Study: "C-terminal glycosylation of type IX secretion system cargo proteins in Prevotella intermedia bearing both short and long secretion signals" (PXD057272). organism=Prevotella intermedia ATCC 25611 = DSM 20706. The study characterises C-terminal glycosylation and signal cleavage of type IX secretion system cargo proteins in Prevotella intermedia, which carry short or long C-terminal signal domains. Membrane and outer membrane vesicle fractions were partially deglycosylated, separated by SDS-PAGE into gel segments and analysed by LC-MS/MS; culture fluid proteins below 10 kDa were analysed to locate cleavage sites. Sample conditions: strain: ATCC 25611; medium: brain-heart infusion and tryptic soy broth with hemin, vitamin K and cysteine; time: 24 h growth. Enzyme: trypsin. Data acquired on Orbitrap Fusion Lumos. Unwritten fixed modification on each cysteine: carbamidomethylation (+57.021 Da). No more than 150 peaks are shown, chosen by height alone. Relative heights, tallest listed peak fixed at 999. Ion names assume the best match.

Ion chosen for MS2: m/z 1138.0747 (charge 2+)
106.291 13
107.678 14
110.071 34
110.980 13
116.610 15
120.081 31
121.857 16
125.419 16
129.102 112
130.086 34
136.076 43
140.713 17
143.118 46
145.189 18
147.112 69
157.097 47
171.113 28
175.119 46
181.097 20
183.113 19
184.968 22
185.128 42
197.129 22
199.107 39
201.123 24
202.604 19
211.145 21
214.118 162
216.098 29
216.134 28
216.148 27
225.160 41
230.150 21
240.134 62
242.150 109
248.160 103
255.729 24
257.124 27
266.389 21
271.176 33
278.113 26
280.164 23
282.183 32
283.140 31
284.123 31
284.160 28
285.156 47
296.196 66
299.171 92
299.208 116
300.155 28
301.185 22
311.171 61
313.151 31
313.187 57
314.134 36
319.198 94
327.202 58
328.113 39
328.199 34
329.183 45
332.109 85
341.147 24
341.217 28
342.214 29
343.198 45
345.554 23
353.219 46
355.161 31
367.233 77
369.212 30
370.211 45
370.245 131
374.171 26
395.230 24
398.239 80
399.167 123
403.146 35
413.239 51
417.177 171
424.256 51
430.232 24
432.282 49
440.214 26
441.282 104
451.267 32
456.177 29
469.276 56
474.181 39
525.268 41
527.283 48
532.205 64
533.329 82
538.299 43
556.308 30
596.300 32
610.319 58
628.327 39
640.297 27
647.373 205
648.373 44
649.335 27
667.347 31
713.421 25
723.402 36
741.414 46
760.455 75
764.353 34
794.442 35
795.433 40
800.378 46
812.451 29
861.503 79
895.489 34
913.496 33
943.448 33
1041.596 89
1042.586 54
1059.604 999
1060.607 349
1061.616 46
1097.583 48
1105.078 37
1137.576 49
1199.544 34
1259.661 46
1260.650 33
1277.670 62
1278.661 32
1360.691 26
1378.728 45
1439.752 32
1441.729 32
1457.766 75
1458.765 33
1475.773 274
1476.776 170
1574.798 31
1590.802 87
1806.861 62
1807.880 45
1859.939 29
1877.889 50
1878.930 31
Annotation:
147.112  y1
248.160  y2
319.198  y3
432.282  y4
533.329  y5
647.373  y6
760.455  y7
861.503  y8
1059.604  y10
1277.670  y11
1378.728  y12
1475.773  y13
1590.802  y14
1806.861  y16
157.097  b2
214.118  b3
327.202  b4
398.239  b5
469.276  b6
556.308  b7
800.378  b9
130.086  y1-NH3
230.150  y2-H2O
301.185  y3-H2O
1041.596  y10-H2O
1042.586  y10-NH3
1259.661  y11-H2O
1457.766  y13-H2O
451.267  b6-H2O
538.299  b7-H2O
667.347  b8-H2O
129.102  a2
299.208  a4
370.245  a5
441.282  a6
143.118  internal-GL-CO
171.113  internal-GL
181.097  internal-PT-H2O
185.128  internal-LA
199.107  internal-PT
216.098  internal-NT
242.150  internal-GLA
300.155  internal-PTT
311.171  internal-TLN-H2O
313.187  internal-GLAA
314.134  internal-DPT
329.183  internal-TLN
332.109  internal-SED
341.217  internal-VGLA
343.198  internal-LAAS
399.167  internal-PTW[Dioxidation]-H2O
403.146  internal-ASED
413.239  internal-PTTL
417.177  internal-PTW[Dioxidation]
430.232  internal-TTLN
527.283  internal-PTTLN
532.205  internal-DPTW[Dioxidation]
628.327  internal-PTTLNT
648.373  y6 isotope
1060.607  y10 isotope
1061.616  y10 2nd isotope
1458.765  y13-H2O isotope
1476.776  y13 isotope
1807.880  y16 isotope
ID: GVGLAASEDPTW[Dioxidation]PTTLNTLATK
Probability correct: 90%
PTMs: dioxidation on W12; Formula: C99H159N25O36; Calculated mass: 2274.1380 Da; Precursor mass error: -1.4 ppm; Share of listed intensity explained: 68%; Bond coverage: 19 of 21; Precursor neutral mass: 2274.135 Da; Order not shown by the fragments: G1-V2, P13-T14